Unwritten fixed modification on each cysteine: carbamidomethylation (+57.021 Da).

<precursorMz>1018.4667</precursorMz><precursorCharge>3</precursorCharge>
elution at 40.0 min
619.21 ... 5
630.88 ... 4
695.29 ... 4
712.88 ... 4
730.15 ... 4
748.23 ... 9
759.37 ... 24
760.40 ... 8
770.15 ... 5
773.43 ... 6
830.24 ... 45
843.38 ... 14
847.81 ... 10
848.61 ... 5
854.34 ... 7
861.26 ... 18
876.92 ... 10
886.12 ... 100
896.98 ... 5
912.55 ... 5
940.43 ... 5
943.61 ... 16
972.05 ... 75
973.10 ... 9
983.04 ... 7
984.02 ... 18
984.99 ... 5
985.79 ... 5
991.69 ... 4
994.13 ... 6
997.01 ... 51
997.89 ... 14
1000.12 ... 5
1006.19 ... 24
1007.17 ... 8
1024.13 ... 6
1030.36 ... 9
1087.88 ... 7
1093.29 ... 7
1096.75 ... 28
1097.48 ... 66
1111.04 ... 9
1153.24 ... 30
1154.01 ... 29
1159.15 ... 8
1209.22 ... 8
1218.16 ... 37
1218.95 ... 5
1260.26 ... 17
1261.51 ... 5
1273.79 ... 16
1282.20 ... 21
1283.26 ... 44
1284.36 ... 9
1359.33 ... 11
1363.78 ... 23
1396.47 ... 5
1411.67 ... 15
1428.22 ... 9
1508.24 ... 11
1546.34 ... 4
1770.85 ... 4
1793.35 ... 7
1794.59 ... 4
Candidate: TPEYQELYSGDPQWVTESIAGM(ox)AHDGR
Assignment confidence: 99%
Elemental formula: C132H193N35O47S
Calculated monoisotopic mass: 3052.3509 Da
Mass error: +9.0 ppm
Share of listed intensity explained: 69%
Bonds covered: 18 of 26
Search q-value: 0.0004
From protein: Formate acetyltransferase (C8U37_10827, A0A2T5IKY9)
Observed mass: 3052.378 Da
Order not shown by the fragments: T1-P2, P12-Q13, S18-I19, G21-D25, G26-R27
What each peak is: b5 619.21, y12^2 630.88, b6-H2O 730.15, b6 748.23, y7 759.37, y7 isotope 760.40, y14^2 773.43, y8 830.24, b14^2 847.81, b7 861.26, y16-H2O^2 876.92, y16^2 886.12, y17^2 943.61, y18^2 972.05, b8-H2O or y19-H2O^2 1006.19, b8 1024.13, y10 1030.36, y20-H2O^2 1087.88, b9-H2O 1093.29, y20^2 1097.48, y21^2 1153.24, y11 1159.15, y22^2 1218.16, y12 1260.26, y23^2 1282.20, b11 1283.26, b11 isotope 1284.36, y13 1359.33, y24^2 1363.78, b25^2 1411.67, y25^2 1428.22, b13 1508.24

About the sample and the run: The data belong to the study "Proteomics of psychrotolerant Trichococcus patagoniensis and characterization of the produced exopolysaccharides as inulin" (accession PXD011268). The sample was prepared from Trichococcus patagoniensis. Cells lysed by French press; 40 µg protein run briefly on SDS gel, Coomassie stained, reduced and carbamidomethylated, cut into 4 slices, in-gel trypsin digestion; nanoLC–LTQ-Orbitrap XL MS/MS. Sample details: strain: DSM 18806T; material: cells; treatment: growth at 30 °C; extract: French press lysate, in-gel tryptic digest; fraction: gel slice c. Digestion: trypsin. Acquired with CID fragmentation. Fragment m/z values are accurate only to about 0.5.